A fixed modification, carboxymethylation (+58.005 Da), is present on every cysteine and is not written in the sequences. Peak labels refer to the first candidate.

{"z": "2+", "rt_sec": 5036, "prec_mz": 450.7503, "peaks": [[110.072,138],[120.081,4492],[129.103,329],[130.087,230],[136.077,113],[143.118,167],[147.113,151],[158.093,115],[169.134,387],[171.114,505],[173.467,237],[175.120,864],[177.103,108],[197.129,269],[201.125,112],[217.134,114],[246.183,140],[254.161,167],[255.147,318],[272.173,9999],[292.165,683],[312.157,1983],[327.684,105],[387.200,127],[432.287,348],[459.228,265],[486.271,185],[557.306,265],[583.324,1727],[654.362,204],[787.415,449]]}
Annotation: 175.120 is y1 | 272.173 is y2 | 387.200 is y3 | 486.271 is y4 | 583.324 is y5 | 292.165 is y5^2 | 787.415 is y7 | 171.114 is b2 | 158.093 is y1-NH3 | 254.161 is y2-H2O | 255.147 is y2-NH3 | 143.118 is a2 | 169.134 is PV-CO internal | 197.129 is PV internal | 312.157 is PVD internal | 459.228 is FPVD internal | 120.081 is imm(F)
Best hit: LGFPVDPR
Match probability: 99%
Modifications: none
Monoisotopic mass: 899.4865 Da
Explained intensity: 90%
Cleavages seen: 7 of 7
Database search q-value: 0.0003
Organism: Homo sapiens

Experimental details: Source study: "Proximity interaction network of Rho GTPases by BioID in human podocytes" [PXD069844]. Source organism: Homo sapiens. Experimental condition: material: immortalized podocytes, streptavidin pulldown; treatment: BioID bait Cdc42; genotype: wild type. The sample was digested using trypsin. Acquisition was done on Orbitrap Fusion.